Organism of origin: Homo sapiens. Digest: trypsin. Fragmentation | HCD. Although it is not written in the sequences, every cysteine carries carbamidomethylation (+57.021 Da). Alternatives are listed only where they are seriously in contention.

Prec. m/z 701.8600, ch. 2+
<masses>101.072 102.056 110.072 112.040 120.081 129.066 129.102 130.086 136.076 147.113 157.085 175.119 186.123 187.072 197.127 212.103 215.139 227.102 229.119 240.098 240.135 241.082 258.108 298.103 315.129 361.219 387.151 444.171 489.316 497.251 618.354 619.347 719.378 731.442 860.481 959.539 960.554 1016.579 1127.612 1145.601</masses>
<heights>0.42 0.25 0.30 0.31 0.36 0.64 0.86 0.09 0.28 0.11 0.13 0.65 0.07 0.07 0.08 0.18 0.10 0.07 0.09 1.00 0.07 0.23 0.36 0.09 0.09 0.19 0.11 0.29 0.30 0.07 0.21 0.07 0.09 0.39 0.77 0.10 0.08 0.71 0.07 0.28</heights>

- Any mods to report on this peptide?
  Yes. The peptide carries the following: acetylation on the N-terminus.

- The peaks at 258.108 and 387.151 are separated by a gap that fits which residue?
  Gap: 129.043 | Match: glutamate (E) | Residue mass: 129.043

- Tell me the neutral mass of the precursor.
  Taking the proton mass 1.00728 off the m/z and then multiplying by 2 gives 1401.705 Da.

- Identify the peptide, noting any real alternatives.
  (ac)-SQEGVELEKSVR (confidence 99%)

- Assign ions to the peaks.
  175.119 (y1 +R); 361.219 (y3 +SV); 489.316 (y4 +K); 618.354 (y5 +E); 731.442 (y6 +L); 860.481 (y7 +E); 959.539 (y8 +V); 1016.579 (y9 +G); 1145.601 (y10 +E); 258.108 (b2 +(ac)-SQ); 387.151 (b3 +E); 444.171 (b4 +G); 1127.612 (y10-H2O); 240.098 (b2-H2O); 241.082 (b2-NH3); 102.056 (a1); 187.072 (EG internal); 229.119 (VE internal); 315.129 (QEG internal); 101.072 (immonium Q)

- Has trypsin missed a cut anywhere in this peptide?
  Uncut after K9; total 1.

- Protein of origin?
  Shiftless antiviral inhibitor of ribosomal frameshifting protein (SHFL, Q9NUL5), residues 2 to 13.

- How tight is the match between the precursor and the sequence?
  Error in ppm: -3.2 (calculated m/z 701.8623).